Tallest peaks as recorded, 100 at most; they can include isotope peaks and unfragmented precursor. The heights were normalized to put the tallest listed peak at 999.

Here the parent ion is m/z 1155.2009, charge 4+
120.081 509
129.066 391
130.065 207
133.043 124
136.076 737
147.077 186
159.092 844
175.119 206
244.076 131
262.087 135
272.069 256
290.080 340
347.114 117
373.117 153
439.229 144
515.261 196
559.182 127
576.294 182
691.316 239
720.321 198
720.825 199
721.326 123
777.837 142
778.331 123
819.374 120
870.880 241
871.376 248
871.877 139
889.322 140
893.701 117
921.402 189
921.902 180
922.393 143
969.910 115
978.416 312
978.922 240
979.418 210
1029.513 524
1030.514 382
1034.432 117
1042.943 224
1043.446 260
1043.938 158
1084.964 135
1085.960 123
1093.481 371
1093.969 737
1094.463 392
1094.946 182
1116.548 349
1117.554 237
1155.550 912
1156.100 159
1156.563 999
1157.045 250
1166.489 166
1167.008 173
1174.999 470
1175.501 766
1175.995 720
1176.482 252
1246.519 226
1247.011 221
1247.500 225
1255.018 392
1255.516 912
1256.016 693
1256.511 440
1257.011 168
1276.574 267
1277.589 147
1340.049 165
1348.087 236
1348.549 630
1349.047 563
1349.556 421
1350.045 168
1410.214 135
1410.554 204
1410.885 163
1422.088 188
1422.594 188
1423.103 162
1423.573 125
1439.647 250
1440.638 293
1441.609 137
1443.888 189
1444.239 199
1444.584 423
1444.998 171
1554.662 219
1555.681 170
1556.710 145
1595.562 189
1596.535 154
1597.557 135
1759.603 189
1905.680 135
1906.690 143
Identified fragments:
ion	m/z
y1	175.119
y3	439.229
y4	576.294
y5	691.316
y6	819.374
y8	1029.513
y8^2+	515.261
y9	1116.548
y10	1276.574
y11	1439.647
y11^2+	720.321
y12	1554.662
y12^2+	777.837
y13^2+	870.880
y14^2+	921.402
y15^2+	978.416
y16^2+	1042.943
y17^2+	1093.481
y18^2+	1174.999
y19^2+	1255.018
b2	290.080
y15-NH3^2+	969.910
y16-NH3^2+	1034.432
y18-NH3^2+	1166.489
y19-NH3^2+	1246.519
b2-H2O	272.069
b3-H2O	373.117
b5-H2O	559.182
b13-H2O	1595.562
b13-NH3	1596.535
b14-NH3	1759.603
b15-H2O	1905.680
a2	262.087
imm F	120.081
imm C(cam)	133.043
imm Y	136.076
imm W	159.092
y11^2+ isotope	720.825
y11^2+ 2nd isotope	721.326
y13^2+ isotope	871.376
y13^2+ 2nd isotope	871.877
y14^2+ isotope	921.902
y15^2+ isotope	978.922
y15^2+ 2nd isotope	979.418
y8 isotope	1030.514
y16^2+ isotope	1043.446
y9 isotope	1117.554
y18^2+ isotope	1175.501
y18^2+ 2nd isotope	1175.995
y19-NH3^2+ isotope	1247.011
y19^2+ isotope	1255.516
y19^2+ 2nd isotope	1256.016
y19^2+ 3rd isotope	1256.511
y11 isotope	1440.638
b15-H2O isotope	1906.690
Top hit: EC[+57.0215]TGEC[+57.0215]QYHEFGDYFWC[+57.0215]YTENTWDYC[+57.0215]SPLQDHTYR
Confidence: 99%
PTMs: carbamidomethylation on C2, carbamidomethylation on C6, carbamidomethylation on C17 and carbamidomethylation on C26; Cleavages seen: 18 of 34; Precursor neutral mass: 4616.774 Da

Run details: The material is from Scophthalmus maximus. Sample details: material: liver lipid droplets; time: 48 hours post-injection; treatment: PBS injection (control). The proteins had been digested by trypsin. Which instrument and fragmentation? Q Exactive HF and HCD.